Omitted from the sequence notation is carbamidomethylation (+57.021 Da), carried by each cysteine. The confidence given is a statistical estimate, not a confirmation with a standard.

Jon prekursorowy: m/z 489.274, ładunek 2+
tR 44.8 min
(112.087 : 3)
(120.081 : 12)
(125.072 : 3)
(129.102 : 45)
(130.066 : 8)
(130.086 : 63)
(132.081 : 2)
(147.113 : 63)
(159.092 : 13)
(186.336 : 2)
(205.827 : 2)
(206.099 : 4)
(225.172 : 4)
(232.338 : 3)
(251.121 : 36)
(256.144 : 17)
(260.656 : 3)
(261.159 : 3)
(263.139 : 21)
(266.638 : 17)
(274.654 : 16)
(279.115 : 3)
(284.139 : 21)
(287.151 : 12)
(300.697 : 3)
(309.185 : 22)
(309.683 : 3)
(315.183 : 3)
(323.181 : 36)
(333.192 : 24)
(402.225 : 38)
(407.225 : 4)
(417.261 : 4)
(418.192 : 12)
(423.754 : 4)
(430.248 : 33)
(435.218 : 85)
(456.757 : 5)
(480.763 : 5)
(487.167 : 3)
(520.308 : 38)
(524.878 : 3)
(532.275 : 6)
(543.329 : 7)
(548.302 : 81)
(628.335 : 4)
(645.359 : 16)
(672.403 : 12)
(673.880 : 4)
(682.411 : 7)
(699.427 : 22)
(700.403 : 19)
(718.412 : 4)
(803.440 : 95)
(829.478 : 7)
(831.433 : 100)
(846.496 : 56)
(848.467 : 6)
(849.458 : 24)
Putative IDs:
* MFRIPWK, 99%
Modifications: none | Matched intensity: 79% | Precursor neutral mass: 976.533 Da | Residues the ladder does not order: none
Fragment annotation:
(112.087 : 3) [imm(R-NH3)]
(120.081 : 12) [imm(F)]
(125.072 : 3) [?]
(129.102 : 45) [y1-H2O]
(130.066 : 8) [?]
(130.086 : 63) [y1-NH3]
(132.081 : 2) [?]
(147.113 : 63) [y1]
(159.092 : 13) [imm(W)]
(186.336 : 2) [?]
(205.827 : 2) [?]
(206.099 : 4) [?]
(225.172 : 4) [?]
(232.338 : 3) [?]
(251.121 : 36) [a2]
(256.144 : 17) [int PW-CO]
(260.656 : 3) [?]
(261.159 : 3) [?]
(263.139 : 21) [?]
(266.638 : 17) [?]
(274.654 : 16) [b4^2]
(279.115 : 3) [b2]
(284.139 : 21) [int PW]
(287.151 : 12) [?]
(300.697 : 3) [?]
(309.185 : 22) [?]
(309.683 : 3) [?]
(315.183 : 3) [y2-H2O]
(323.181 : 36) [b5^2]
(333.192 : 24) [y2]
(402.225 : 38) [?]
(407.225 : 4) [a3]
(417.261 : 4) [int FRI]
(418.192 : 12) [b3-NH3]
(423.754 : 4) [y6^2]
(430.248 : 33) [y3]
(435.218 : 85) [b3]
(456.757 : 5) [?]
(480.763 : 5) [parent-NH3^2]
(487.167 : 3) [?]
(520.308 : 38) [a4]
(524.878 : 3) [?]
(532.275 : 6) [?]
(543.329 : 7) [y4]
(548.302 : 81) [b4]
(628.335 : 4) [?]
(645.359 : 16) [b5]
(672.403 : 12) [?]
(673.880 : 4) [?]
(682.411 : 7) [?]
(699.427 : 22) [y5]
(700.403 : 19) [?]
(718.412 : 4) [?]
(803.440 : 95) [a6]
(829.478 : 7) [y6-NH3]
(831.433 : 100) [b6]
(846.496 : 56) [y6]
(848.467 : 6) [?]
(849.458 : 24) [?]

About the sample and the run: Organism(s): Homo sapiens. Fragmentation was carried out by HCD.